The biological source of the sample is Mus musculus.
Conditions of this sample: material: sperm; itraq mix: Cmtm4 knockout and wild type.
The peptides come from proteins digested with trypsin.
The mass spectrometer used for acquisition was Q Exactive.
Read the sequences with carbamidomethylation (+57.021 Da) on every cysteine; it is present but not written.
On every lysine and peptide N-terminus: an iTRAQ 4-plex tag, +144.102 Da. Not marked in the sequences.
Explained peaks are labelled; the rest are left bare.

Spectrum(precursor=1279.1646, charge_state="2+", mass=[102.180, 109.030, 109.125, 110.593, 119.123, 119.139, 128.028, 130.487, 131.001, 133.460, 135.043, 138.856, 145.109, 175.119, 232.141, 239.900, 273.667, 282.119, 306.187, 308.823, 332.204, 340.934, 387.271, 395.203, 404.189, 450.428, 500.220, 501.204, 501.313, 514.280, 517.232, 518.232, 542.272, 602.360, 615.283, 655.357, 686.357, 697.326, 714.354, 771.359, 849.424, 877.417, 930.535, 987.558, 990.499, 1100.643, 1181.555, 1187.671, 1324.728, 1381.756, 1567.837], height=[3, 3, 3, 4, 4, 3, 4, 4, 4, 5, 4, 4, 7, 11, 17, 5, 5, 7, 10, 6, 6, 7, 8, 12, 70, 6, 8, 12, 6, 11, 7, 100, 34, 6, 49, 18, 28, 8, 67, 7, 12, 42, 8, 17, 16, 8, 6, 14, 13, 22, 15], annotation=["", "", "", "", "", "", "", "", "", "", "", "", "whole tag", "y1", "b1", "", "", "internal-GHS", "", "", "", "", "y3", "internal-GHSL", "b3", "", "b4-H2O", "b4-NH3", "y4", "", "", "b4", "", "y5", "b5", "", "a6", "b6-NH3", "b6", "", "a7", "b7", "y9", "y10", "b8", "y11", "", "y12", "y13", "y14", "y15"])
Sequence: SGDNPVYIWGHSLGTGVATNLVR
Estimated confidence: confident
Elemental formula: C111[13C]3H177N32[15N]O34
Precursor mass error: -2.4 ppm
Explained intensity: 77%
Cleavages seen: 17 of 22
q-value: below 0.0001
Protein: Lysophosphatidylserine lipase ABHD12 (Abhd12, Q99LR1)
Protein positions: 235-257
Neutral mass: 2556.315 Da
Residues whose order the peaks leave open: G2-D3, T15-A18, L21-V22